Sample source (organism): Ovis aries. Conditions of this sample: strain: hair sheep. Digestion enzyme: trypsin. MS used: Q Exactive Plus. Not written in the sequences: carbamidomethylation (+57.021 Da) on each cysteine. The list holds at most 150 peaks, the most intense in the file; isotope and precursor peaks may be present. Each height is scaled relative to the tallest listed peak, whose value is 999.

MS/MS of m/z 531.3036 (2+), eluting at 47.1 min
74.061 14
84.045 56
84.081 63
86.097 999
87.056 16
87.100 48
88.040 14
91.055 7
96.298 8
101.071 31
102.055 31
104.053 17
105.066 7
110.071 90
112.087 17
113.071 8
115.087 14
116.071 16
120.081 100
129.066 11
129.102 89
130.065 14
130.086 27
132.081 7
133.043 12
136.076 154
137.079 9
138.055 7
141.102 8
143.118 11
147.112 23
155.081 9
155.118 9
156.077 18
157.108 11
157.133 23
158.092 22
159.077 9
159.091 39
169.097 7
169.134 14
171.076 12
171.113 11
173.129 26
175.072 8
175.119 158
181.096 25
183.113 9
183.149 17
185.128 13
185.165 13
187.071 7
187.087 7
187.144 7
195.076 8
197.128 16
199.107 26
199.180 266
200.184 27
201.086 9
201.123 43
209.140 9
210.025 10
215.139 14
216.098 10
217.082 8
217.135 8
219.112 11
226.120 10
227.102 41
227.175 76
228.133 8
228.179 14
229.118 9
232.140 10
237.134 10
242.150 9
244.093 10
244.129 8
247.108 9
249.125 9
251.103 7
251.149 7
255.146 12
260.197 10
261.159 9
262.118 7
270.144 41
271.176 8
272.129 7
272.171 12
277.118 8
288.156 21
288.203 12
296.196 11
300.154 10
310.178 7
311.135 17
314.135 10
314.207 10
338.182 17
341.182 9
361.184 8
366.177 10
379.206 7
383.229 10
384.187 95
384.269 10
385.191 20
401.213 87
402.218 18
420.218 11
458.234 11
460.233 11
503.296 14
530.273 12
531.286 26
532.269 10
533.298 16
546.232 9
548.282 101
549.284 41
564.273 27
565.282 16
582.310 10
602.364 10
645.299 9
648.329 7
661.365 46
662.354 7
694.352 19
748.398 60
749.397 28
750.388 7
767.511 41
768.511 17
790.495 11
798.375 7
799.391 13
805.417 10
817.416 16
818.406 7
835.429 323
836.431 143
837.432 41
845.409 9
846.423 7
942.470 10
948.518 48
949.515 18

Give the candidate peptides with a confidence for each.
ILSSIFPER
Reliability: 0.99

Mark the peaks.
84.045: imm E-18, 86.097: imm L/I, 87.100: imm L/I M+1, 102.055: imm E, 112.087: imm R-17, 120.081: imm F, 157.108: y1-18, 158.092: y1-17, 173.129: internal LS-28, 175.072: internal SS, 175.119: y1, 183.113: internal LS-18, 199.107: internal PE-28, 199.180: a2, 200.184: a2 M+1, 201.123: internal LS, 227.102: internal PE, 227.175: b2, 228.179: b2 M+1, 261.159: internal IF, 270.144: internal LSS-18, 288.156: internal LSS, 296.196: b3-18, 314.207: b3, 383.229: b4-18, 384.187: y3-17, 385.191: y3-17 M+1, 401.213: y3, 402.218: y3 M+1, 530.273: y4-18, 548.282: y4, 549.284: y4 M+1, 661.365: y5, 748.398: y6, 749.397: y6 M+1, 817.416: y7-18, 818.406: y7-17, 835.429: y7, 836.431: y7 M+1, 837.432: y7 M+2, 948.518: y8, 949.515: y8 M+1

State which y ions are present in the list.
y1, y3, y4, y5, y6, y7 and y8.